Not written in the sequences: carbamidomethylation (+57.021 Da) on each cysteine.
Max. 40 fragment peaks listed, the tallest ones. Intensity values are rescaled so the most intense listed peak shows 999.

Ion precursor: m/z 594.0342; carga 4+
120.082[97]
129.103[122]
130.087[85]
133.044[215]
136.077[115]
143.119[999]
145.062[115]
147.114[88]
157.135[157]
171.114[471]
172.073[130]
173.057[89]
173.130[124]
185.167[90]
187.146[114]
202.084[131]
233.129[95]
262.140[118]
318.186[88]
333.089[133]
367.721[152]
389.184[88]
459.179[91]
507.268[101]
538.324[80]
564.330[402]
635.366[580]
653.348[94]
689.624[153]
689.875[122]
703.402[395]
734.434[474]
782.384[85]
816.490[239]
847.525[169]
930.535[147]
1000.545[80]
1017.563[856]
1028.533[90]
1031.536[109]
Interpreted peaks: 147.114 [y1] | 564.330 [y5] | 635.366 [y6] | 318.186 [y6++] | 734.434 [y7] | 367.721 [y7++] | 847.525 [y8] | 538.324 [y10++] | 653.348 [y12++] | 782.384 [y14++] | 173.057 [b2] | 333.089 [b3] | 129.103 [y1-H2O] | 130.087 [y1-NH3] | 145.062 [a2] | 459.179 [internal N(+0.98)DEV] | 120.082 [immonium F] | 133.044 [immonium C(cam)]
Top hit: DGCLNHIEEN(+0.98)DEVLVAGFGRK
Estimated confidence: probable
Modified residues: deamidation on N10 | Chemical formula: C100H157N29O36S | Calculated mass: 2372.1067 Da | Bonds covered: 10 of 20 | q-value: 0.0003 | Source protein: Small ribosomal subunit protein uS12 (LOC113494599, A0A7E5VKI7) | Location: 88-108 | Observed mass: 2372.108 Da | Order taken from the database: D1-G2, L4-I7, N10-D11, E12-V13, G17-R20

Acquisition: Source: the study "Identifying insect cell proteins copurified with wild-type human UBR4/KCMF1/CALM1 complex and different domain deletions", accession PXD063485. The material is from Trichoplusia ni. Conditions of this sample: strain: High Five cells; material: purified recombinant human UBR4/KCMF1/CALM1 complex with copurified insect proteins; extract: HisTrap affinity and size-exclusion purification. Proteins were proteolysed with trypsin. Setup: Orbitrap Exploris 480, HCD.